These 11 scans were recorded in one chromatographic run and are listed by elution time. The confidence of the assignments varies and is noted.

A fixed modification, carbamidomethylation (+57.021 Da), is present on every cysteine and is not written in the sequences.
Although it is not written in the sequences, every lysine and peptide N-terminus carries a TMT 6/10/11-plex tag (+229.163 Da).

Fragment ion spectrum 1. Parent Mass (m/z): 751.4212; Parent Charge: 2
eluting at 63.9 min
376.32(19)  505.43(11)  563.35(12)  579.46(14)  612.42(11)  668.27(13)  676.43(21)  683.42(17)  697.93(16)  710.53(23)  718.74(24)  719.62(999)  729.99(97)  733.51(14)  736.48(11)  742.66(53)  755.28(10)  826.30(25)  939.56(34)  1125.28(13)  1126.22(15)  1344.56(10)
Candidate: M(+15.99)SVLASYEK
Conf.: 0.90
Chemical formula: C61[13C]8H114N12[15N]2O20S; Calculated mass: 1500.8264 Da; Share of listed intensity explained: 10%; From protein: Endoplasmic reticulum transmembrane helix translocase (ATP13A1, Q9HD20); Taxon: Homo sapiens
Annotation: 376.32 [y1] | 676.43 [b4] | 742.66 [precursor-H2O^2] | 826.30 [y5] | 939.56 [y6]

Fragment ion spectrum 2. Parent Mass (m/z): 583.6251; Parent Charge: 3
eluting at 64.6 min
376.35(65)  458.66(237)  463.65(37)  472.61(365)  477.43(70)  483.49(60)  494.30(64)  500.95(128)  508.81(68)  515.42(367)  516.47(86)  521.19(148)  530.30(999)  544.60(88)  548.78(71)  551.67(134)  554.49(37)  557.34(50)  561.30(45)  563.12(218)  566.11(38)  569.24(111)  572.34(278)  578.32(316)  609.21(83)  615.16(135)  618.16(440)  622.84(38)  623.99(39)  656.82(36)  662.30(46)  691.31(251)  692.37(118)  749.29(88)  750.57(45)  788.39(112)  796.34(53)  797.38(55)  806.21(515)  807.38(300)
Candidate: AVDFSGHDLGSCVR
Conf.: 0.99
Chemical formula: C71[13C]4H118N21[15N]O24S; Calculated mass: 1747.8515 Da; Share of listed intensity explained: 48%; From protein: Extracellular tyrosine-protein kinase PKDCC (PKDCC, Q504Y2); Taxon: Homo sapiens
Annotation: 472.61 [y8^2 or b7^2] | 500.95 [y9^2] | 515.42 [b3] | 516.47 [b3+i] | 521.19 [y4] | 544.60 [y10^2] | 578.32 [y5] | 615.16 [b10^2] | 618.16 [y11^2] | 662.30 [b4] | 691.31 [y6] | 692.37 [y6+i] | 749.29 [b5] | 806.21 [y7 or b6]

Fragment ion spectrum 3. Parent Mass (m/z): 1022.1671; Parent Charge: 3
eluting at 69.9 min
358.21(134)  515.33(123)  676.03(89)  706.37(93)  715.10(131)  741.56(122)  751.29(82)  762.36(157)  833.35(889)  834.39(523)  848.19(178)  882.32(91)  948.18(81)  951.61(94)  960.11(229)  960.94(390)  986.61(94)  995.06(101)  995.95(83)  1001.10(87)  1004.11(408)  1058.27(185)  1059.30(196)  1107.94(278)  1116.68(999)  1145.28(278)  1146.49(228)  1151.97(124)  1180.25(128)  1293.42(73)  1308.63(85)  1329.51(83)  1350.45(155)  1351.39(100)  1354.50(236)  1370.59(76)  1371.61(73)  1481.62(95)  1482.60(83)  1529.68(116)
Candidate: QPPPLAPQSPQGGVMGGSNSNQQQQM(+15.99)R
Conf.: 0.90
Chemical formula: C123[13C]4H207N40[15N]O43S2; Calculated mass: 3063.4817 Da; Share of listed intensity explained: 58%; From protein: Transcriptional coactivator YAP1 (YAP1, P46937); Taxon: Homo sapiens
Annotation: 358.21 [b1] | 676.03 [y12^2] | 706.37 [y5] | 741.56 [y13^2] | 762.36 [b5] | 833.35 [b6] | 848.19 [y16^2] | 948.18 [y7] | 995.06 [y19-H2O^2] | 1004.11 [y19^2] | 1116.68 [y21^2] | 1151.97 [y22^2] | 1180.25 [b22^2] | 1293.42 [y11] | 1308.63 [b24^2] | 1350.45 [y12] | 1351.39 [y12+i] | 1354.50 [y26^2] | 1370.59 [b11] | 1371.61 [b11+i] | 1481.62 [y13] | 1482.60 [y13+i]

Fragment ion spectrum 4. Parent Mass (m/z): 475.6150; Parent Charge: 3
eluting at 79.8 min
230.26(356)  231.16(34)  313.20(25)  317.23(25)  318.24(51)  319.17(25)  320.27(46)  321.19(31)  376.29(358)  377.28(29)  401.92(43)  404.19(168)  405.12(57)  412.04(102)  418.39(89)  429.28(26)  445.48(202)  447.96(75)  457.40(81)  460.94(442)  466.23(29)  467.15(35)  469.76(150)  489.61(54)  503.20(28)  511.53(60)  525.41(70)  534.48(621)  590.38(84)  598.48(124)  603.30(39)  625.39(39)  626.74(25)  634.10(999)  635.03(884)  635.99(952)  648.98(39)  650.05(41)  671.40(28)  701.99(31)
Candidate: SSM(+15.99)RAASLK
Conf.: 0.90
Chemical formula: C54[13C]8H111N15[15N]2O18S; Calculated mass: 1423.8223 Da; Share of listed intensity explained: 14%; From protein: Bridge-like lipid transfer protein family member 1 (BLTP1, Q2LD37); Taxon: Homo sapiens
Annotation: 317.23 [b1] | 376.29 [y1] | 377.28 [y1+i] | 404.19 [b2] | 405.12 [b2+i] | 469.76 [precursor-H2O^3] | 511.53 [y7^2] | 525.41 [b8^2]

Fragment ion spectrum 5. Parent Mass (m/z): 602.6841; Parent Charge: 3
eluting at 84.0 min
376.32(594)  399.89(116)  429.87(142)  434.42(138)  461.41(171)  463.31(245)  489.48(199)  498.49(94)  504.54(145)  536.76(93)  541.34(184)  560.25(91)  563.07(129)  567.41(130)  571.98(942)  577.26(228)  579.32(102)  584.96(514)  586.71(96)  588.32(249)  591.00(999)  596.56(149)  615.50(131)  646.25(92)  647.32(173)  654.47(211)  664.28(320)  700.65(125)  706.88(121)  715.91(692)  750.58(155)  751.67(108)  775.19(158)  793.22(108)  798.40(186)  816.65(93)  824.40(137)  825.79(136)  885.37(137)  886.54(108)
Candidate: LVVLGSSQESNSK
Conf.: 0.99
Chemical formula: C72[13C]8H138N18[15N]2O26; Calculated mass: 1805.0300 Da; Share of listed intensity explained: 51%; From protein: Tetratricopeptide repeat protein 28 (TTC28, Q96AY4); Taxon: Homo sapiens
Annotation: 376.32 [y1] | 399.89 [b6^2] | 461.41 [y6^2] | 463.31 [y2] | 541.34 [b3] | 560.25 [y3-NH3] | 571.98 [b9^2] | 577.26 [y3] | 615.50 [b10^2] | 647.32 [y4-NH3] | 654.47 [b4] | 664.28 [y4] | 715.91 [b12^2] | 793.22 [y5] | 798.40 [b6] | 885.37 [b7]

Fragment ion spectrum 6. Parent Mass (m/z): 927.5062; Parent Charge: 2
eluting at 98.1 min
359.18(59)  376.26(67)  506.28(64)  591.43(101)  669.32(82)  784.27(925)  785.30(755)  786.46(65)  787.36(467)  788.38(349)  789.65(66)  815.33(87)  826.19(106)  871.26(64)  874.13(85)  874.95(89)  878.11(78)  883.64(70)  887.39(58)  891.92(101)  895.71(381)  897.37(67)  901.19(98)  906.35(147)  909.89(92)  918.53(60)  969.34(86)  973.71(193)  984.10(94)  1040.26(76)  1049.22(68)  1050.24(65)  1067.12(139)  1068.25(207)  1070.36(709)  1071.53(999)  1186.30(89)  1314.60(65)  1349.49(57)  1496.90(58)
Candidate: EFYDPSVPVSQK
Conf.: 0.99
Chemical formula: C80[13C]8H134N16[15N]2O25; Calculated mass: 1852.9977 Da; Share of listed intensity explained: 36%; From protein: Claudin-5 (CLDN5, O00501); Taxon: Homo sapiens
Annotation: 376.26 [y1] | 506.28 [b2] | 591.43 [y3] | 669.32 [b3] | 784.27 [b4] | 787.36 [y5] | 918.53 [precursor-H2O^2] | 973.71 [y7] | 1070.36 [y8]

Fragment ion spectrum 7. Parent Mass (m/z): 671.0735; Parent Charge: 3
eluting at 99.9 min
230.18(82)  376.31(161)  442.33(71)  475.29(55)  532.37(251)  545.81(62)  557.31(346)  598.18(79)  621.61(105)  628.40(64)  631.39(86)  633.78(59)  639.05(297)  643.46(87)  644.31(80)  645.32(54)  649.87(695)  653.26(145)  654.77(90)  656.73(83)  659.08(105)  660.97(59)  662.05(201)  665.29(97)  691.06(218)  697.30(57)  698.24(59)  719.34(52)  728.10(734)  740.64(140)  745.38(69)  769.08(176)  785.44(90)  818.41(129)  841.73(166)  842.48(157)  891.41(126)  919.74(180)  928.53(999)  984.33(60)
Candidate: VLDAVRGSPAANVGVK
Conf.: 0.99
Chemical formula: C83[13C]8H157N23[15N]2O25; Calculated mass: 2010.1992 Da; Share of listed intensity explained: 42%; From protein: Transthyretin (TTR, O46375); Taxon: Bos taurus
Annotation: 376.31 [y1] | 442.33 [b2] | 475.29 [y2] | 532.37 [y3] | 557.31 [b3] | 628.40 [b4] | 631.39 [y4] | 665.29 [precursor-H2O^3] | 691.06 [b12^2] | 728.10 [y13^2] | 740.64 [b13^2] | 745.38 [y5] | 769.08 [b14^2] | 785.44 [y14^2] | 818.41 [b15^2] | 842.48 [y15^2]

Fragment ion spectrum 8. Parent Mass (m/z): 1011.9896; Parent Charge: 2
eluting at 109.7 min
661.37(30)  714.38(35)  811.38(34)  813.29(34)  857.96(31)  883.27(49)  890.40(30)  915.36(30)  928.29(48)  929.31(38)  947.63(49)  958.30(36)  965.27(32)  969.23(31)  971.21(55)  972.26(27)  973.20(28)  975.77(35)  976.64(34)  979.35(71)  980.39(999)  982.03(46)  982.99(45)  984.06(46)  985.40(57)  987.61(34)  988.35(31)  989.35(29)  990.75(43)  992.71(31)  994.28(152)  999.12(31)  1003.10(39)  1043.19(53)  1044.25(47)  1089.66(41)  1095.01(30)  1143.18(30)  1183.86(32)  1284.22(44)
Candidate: ELIEVDDVM(+15.99)EDDSLR
Conf.: 0.85
Chemical formula: C81[13C]4H140N19[15N]O34S; Calculated mass: 2021.9666 Da; Share of listed intensity explained: 43%; From protein: GPN-loop GTPase 3 (GPN3, Q9UHW5); Taxon: Homo sapiens
Annotation: 714.38 [b4] | 813.29 [b5] | 928.29 [b6] | 980.39 [y8]

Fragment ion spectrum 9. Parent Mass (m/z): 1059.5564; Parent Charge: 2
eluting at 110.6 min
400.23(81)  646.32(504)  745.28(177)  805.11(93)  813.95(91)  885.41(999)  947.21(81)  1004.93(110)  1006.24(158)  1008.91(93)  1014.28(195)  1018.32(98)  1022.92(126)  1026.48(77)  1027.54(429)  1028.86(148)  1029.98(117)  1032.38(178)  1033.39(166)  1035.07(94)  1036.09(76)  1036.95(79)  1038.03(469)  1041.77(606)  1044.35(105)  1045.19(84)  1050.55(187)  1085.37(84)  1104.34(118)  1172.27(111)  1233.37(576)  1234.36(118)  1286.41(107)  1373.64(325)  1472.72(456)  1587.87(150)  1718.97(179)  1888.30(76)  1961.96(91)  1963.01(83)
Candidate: TSLDVSNSAEPGFLAPGAR
Conf.: 0.99
Chemical formula: C89[13C]4H149N24[15N]O31; Calculated mass: 2117.0956 Da; Share of listed intensity explained: 54%; From protein: Neuron navigator 1 (NAV1, Q8NEY1); Taxon: Homo sapiens
Annotation: 400.23 [y4 or b2-H2O] | 646.32 [b4] | 745.28 [b5] | 885.41 [y9] | 1014.28 [y10] | 1050.55 [precursor-H2O^2] | 1085.37 [y11] | 1104.34 [b9] | 1172.27 [y12] | 1233.37 [b10] | 1234.36 [b10+i] | 1286.41 [y13] | 1373.64 [y14] | 1472.72 [y15] | 1587.87 [y16] | 1718.97 [b15]

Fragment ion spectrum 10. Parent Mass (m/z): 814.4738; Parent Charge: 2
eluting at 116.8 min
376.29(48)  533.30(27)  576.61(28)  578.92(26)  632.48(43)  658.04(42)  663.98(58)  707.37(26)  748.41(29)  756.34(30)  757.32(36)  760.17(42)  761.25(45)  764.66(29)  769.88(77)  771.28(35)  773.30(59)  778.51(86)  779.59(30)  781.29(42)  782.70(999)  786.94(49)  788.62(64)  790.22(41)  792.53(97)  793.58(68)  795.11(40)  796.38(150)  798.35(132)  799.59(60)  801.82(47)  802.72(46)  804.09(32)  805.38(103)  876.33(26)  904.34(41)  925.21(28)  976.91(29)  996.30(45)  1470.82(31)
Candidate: GVFVAGYESLK
Conf.: 0.90
Chemical formula: C71[13C]8H124N14[15N]2O20; Calculated mass: 1626.9387 Da; Share of listed intensity explained: 9%; From protein: Integrator complex assembly factor WDR73 (WDR73, Q6P4I2); Taxon: Homo sapiens
Annotation: 376.29 [y1] | 533.30 [b3] | 632.48 [b4] | 760.17 [b6] | 805.38 [precursor-H2O^2]

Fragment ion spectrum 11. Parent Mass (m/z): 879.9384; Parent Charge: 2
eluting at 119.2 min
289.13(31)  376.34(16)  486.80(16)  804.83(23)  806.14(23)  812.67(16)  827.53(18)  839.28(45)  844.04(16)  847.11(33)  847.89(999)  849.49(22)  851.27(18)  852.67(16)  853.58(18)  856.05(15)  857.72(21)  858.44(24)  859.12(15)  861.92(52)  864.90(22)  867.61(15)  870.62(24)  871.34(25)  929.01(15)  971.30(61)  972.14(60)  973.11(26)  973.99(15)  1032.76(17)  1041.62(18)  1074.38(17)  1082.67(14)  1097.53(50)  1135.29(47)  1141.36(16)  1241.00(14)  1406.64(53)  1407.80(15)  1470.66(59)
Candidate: EM(+15.99)FNLFQVTDNR
Conf.: 0.60
Annotation: 289.13 [y2] | 1470.66 [b10]

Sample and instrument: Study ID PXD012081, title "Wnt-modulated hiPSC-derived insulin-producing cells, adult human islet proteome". Sample source (organism): Homo sapiens. The study tests whether modulating Wnt signalling (WNT3A, WNT4, WNT5A, WNT5B, WNT5A plus WNT5B, or the tankyrase inhibitor G007-LK) helps hiPSC-derived stage 7 insulin-producing cells mature toward adult human islets. Cells from three hiPSC lines at stages S6, S7 day 7, S7 day 14 and Wnt-modulated S7 cells, together with pooled adult human islets, were compared by TMT 11-plex global proteomics. Each LC-MS run is one basic-pH fraction of a multiplexed pool, so each run holds all conditions. Sample details: run type: fraction series; material: hiPSC-derived pancreatic endocrine cells and adult pancreatic islets (mixed in TMT pool); extract: basic pH reversed-phase peptide fraction. Protein cleavage by trypsin. The instrument was Orbitrap Fusion, and the fragmentation method was CID. Expect fragment mass errors of up to 0.5 m/z.